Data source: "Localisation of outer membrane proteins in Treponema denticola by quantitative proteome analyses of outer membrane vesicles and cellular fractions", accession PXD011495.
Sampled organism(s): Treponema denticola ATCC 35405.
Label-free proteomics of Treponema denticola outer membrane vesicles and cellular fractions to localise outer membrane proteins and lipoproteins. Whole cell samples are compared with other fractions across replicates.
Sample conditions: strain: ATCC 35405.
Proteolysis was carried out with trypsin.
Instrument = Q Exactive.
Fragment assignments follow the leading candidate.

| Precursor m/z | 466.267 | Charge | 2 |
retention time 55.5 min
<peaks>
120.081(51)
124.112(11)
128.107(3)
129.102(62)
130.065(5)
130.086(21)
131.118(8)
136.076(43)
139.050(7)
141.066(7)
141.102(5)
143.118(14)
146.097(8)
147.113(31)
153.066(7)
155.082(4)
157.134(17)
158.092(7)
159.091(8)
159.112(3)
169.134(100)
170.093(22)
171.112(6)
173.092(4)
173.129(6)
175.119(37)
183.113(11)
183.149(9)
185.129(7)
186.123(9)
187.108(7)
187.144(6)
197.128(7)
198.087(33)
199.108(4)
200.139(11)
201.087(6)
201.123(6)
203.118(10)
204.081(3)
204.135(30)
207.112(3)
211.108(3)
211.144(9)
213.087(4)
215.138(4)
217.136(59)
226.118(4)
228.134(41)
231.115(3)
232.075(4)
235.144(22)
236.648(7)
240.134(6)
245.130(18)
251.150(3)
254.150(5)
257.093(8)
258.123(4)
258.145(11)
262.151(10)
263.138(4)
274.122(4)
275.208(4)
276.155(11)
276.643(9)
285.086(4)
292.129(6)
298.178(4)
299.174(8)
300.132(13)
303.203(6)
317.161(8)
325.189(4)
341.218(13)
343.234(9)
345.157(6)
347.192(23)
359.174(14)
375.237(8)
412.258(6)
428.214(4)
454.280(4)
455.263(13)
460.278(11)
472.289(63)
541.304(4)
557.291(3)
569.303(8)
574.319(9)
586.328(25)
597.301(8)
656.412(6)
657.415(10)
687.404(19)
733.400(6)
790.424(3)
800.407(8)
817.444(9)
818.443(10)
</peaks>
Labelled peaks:
y1 +K 147.113
y2 +E 276.155
y3 +A 347.192
y4 +I 460.278
y5 +N 574.319
y6 +L 687.404
y7 +M 818.443
b2 +LM 245.130
y1-18 129.102
y1-17 130.086
y2-18 258.145
y5-17 557.291
a2 217.136
Candidate: LMLNIAEK
How sure: 99%
Mods: none
Molecular formula: C41H74N10O12S
Share of listed intensity explained: 23%
Bond coverage: 7 of 7
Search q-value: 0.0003
Source protein: ABC transporter, ATP-binding/permease protein (TDE_1311, Q73N45)
Residues: 467-474
Species: Treponema denticola
Neutral mass: 930.519 Da